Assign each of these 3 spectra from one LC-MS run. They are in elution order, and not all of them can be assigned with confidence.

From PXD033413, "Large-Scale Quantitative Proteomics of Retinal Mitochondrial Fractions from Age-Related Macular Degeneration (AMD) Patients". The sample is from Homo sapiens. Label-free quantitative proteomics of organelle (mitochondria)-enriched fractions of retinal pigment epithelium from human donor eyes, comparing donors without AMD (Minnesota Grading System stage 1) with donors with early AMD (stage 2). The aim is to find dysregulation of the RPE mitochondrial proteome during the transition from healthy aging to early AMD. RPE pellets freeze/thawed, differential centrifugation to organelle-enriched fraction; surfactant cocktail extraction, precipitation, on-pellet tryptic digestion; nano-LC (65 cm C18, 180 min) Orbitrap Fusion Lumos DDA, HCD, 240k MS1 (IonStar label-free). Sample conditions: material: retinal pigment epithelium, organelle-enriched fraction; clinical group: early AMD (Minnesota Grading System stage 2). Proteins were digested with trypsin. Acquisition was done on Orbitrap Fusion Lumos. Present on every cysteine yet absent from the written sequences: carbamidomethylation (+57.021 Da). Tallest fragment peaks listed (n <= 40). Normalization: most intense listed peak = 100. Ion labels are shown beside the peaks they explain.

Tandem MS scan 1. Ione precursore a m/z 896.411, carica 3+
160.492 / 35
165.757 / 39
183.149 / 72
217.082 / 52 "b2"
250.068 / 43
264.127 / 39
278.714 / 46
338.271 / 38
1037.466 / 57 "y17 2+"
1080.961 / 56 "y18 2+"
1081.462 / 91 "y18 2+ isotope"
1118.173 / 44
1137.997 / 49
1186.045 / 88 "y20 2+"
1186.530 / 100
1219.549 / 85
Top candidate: TDVPLSSAEEAECHWADTELNRR selected as M+1
Confidence: 0.60
Close rivals: anything else (0.40)

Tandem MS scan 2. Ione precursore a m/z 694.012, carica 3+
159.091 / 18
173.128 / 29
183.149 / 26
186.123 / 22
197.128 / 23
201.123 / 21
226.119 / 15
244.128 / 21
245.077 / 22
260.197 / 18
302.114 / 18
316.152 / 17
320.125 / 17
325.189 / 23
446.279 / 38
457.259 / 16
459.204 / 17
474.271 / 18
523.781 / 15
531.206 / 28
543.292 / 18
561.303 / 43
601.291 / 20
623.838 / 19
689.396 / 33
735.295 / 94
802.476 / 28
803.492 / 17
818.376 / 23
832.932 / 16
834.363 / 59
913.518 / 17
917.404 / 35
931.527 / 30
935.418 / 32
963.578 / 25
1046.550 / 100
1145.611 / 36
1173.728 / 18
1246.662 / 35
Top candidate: unknown

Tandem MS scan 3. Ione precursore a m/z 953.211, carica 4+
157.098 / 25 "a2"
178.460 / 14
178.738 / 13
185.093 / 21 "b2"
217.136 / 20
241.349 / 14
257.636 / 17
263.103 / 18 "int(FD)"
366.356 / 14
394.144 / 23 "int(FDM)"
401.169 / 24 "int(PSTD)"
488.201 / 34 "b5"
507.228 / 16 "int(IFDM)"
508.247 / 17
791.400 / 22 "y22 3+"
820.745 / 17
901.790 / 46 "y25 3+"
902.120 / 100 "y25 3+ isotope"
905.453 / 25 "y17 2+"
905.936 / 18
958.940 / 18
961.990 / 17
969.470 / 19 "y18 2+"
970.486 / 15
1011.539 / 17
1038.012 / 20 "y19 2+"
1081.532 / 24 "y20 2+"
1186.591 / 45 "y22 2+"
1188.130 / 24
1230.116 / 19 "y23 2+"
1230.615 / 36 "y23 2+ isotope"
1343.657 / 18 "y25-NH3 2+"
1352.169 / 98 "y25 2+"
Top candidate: SPSTDIFDMIPFSPISHQSSMPTRN[Deamidated]GTQPPPVPSR
Confidence: 0.65
Close rivals: anything else (0.35)